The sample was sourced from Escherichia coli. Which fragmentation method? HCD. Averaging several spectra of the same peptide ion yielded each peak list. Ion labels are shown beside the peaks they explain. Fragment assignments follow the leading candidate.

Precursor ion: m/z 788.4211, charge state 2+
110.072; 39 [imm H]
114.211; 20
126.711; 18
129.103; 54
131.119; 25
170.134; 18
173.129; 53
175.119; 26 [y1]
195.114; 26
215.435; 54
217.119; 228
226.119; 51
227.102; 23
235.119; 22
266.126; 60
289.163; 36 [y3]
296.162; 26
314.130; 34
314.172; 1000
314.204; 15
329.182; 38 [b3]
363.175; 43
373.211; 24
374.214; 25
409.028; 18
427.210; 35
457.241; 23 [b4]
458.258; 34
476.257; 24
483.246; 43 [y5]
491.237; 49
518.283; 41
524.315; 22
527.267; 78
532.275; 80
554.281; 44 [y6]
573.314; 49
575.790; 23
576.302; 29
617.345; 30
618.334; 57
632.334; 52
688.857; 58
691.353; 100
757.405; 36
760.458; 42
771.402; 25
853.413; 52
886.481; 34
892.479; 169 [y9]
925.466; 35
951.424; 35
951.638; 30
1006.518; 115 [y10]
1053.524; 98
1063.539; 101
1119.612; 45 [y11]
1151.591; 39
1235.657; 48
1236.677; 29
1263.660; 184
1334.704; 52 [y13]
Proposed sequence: LQSQINPQLAGHGGR, probability 0.99